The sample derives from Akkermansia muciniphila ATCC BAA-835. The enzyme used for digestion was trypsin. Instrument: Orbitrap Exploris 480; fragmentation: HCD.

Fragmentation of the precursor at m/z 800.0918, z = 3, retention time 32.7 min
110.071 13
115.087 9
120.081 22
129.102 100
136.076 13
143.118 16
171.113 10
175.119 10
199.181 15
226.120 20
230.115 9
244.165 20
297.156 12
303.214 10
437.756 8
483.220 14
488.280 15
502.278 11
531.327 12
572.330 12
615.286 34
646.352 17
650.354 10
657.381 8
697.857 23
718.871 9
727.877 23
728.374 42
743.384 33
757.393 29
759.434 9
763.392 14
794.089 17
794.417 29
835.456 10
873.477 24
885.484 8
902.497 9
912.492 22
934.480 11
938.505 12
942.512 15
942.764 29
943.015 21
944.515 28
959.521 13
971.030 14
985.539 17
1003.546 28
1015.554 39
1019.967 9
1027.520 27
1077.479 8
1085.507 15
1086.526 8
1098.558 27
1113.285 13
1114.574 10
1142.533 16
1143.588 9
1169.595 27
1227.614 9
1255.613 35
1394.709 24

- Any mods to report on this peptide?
  Negative.

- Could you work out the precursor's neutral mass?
  M = (m/z − 1.00728) × 3 = 2397.254 Da.

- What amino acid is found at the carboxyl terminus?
  Lysine (K)

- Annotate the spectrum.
  * 120.081 = immonium F
* 129.102 = y1-H2O
* 136.076 = immonium Y
* 143.118 = a2
* 171.113 = b2
* 244.165 = a3
* 303.214 = y2
* 531.327 = y4
* 572.330 = y10++
* 646.352 = y5
* 657.381 = y12++
* 718.871 = b13-H2O++
* 727.877 = b13++
* 743.384 = y19+++
* 759.434 = y6
* 763.392 = b14++
* 794.089 = parent-H2O+++
* 794.417 = parent-NH3+++
* 873.477 = y7
* 934.480 = b17++
* 944.515 = y8
* 1015.554 = y9
* 1085.507 = b9
* 1114.574 = y19++
* 1142.533 = b10
* 1227.614 = a11
* 1255.613 = b11

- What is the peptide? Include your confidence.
  GLTYSRFMEGLKAANIDLDRK (prob. 0.99)